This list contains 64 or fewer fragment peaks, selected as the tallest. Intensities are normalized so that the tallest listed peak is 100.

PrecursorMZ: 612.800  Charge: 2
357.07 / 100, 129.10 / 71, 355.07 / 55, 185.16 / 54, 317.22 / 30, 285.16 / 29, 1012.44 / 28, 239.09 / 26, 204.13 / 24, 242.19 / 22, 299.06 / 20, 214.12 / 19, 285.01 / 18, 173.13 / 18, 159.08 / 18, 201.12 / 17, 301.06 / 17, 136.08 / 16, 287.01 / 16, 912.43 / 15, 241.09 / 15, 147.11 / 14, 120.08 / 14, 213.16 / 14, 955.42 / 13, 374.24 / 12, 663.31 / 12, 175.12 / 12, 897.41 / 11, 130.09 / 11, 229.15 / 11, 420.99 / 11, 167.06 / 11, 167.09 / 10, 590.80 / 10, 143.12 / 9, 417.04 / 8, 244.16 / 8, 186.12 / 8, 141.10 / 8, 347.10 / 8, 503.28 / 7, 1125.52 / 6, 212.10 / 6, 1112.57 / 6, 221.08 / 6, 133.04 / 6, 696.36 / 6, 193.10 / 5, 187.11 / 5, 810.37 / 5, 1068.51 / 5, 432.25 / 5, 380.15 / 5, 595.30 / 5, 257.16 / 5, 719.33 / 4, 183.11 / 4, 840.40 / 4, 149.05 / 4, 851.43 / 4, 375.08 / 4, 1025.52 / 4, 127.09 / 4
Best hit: VLDSFC[Carbamidomethyl]E[Carbamidomethyl]GLK, probability 60%; else VLDSFC[Carbamidomethyl]EGLK[Carbamidomethyl], probability 5%
Positional isomers that this scan does not fully resolve.
Ion assignments under the best match:
immonium F: 120.08
y1-H2O: 129.10
y1-NH3: 130.09
immonium C(cam): 133.04
y1: 147.11
a2: 185.16
b2: 213.16
y2-H2O: 242.19
y3: 317.22
y4: 503.28
y5: 663.31
y7: 897.41
y8: 1012.44
y9: 1125.52

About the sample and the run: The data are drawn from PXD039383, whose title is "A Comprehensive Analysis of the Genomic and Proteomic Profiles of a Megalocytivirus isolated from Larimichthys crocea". Taxon: Megalocytivirus sp. Sample conditions: strain: FD201807; material: supernatant of virus-infected cells; genome: OQ475017. enzyme=trypsin. Spectra were recorded on Q Exactive HF using HCD fragmentation.